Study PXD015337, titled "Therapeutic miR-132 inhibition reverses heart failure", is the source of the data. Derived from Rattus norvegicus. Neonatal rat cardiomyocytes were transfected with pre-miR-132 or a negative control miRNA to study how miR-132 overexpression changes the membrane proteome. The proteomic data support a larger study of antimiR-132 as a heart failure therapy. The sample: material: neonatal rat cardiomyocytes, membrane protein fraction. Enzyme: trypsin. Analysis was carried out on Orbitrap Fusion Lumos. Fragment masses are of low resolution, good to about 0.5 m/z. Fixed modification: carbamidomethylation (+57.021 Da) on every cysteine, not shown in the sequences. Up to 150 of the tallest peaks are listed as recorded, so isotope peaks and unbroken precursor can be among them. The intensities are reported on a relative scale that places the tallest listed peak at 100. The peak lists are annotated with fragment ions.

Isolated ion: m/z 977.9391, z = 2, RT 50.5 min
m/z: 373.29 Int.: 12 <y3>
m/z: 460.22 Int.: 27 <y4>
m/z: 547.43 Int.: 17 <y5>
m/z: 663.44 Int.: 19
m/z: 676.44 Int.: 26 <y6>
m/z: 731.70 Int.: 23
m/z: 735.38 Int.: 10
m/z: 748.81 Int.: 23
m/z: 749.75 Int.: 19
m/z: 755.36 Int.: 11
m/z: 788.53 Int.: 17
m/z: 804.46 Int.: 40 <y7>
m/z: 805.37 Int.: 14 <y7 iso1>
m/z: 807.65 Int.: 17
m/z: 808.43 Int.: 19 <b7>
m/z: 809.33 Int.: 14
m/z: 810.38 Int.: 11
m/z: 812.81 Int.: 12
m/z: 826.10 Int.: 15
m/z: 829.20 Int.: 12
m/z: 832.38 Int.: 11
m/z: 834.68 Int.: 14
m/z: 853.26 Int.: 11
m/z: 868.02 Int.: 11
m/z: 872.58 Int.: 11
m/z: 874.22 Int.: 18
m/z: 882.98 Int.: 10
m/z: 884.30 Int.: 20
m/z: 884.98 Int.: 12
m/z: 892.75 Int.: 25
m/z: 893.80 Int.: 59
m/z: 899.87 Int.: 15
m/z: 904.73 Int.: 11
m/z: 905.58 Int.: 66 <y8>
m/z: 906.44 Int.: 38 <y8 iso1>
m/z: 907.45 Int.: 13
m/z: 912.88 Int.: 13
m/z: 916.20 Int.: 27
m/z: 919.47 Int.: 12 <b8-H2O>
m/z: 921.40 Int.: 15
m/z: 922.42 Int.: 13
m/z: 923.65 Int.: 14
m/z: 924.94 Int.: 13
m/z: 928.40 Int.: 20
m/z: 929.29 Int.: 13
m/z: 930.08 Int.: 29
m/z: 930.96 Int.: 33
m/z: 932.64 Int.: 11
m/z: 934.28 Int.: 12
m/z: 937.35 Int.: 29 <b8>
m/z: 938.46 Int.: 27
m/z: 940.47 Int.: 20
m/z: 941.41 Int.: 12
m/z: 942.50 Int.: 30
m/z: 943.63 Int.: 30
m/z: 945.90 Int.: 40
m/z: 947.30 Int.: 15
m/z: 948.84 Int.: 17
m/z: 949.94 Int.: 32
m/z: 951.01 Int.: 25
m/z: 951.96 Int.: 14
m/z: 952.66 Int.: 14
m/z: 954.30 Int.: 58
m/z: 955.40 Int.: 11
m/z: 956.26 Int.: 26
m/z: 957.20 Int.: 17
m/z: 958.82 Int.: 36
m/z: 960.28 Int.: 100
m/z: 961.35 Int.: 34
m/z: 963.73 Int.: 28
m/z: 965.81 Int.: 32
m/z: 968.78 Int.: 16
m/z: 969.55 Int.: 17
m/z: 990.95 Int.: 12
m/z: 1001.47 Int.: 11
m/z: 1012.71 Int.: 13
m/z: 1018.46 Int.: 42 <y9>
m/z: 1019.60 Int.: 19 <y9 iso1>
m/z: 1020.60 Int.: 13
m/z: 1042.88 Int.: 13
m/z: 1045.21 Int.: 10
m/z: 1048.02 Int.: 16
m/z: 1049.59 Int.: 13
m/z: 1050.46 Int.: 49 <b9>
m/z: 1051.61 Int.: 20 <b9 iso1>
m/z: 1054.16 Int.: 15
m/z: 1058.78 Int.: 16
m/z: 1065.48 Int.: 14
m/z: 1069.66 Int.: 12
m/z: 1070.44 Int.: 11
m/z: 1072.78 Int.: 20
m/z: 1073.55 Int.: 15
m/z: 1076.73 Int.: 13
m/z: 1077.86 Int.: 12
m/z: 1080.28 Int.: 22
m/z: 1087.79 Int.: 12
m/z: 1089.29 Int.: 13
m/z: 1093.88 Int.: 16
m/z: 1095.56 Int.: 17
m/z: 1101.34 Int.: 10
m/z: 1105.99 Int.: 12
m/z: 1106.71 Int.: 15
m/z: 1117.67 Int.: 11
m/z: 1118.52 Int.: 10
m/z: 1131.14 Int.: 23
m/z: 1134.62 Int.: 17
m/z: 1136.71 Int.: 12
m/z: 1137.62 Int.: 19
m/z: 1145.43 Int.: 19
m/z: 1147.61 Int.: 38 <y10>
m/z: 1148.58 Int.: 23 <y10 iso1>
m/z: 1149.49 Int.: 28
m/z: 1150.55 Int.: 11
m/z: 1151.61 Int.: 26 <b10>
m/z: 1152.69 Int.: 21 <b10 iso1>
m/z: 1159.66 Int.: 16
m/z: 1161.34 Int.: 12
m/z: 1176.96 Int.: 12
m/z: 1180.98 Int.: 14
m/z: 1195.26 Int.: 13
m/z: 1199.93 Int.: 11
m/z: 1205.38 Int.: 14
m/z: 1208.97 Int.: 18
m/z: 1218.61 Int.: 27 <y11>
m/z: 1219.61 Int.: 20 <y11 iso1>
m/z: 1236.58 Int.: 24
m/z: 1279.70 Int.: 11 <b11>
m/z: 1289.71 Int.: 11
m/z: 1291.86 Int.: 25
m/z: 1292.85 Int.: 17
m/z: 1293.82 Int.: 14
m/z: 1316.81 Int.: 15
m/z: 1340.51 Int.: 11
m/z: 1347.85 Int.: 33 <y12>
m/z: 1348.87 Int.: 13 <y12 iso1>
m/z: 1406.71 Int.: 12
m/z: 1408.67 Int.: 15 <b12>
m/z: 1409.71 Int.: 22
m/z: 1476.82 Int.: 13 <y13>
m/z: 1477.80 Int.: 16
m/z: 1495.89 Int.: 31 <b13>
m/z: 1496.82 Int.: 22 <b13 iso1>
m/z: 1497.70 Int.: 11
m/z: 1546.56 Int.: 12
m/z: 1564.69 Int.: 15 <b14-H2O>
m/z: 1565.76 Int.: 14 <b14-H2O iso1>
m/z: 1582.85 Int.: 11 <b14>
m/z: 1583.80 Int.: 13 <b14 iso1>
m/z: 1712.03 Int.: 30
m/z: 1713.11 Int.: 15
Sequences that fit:
1. MFAEEEAELTQESSPEK (strong)
Modifications: none
Chemical formula: C82H127N19O34S
Calculated monoisotopic mass: 1953.8514 Da
Precursor mass error: +6.3 ppm
Cleavages seen: 11 of 16
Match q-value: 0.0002
Protein match: Nucleotide exchange factor SIL1 (Sil1, Q6P6S4)
Location: 348-364
Neutral mass: 1953.864 Da
Order not shown by the fragments: M1-E4, P15-K17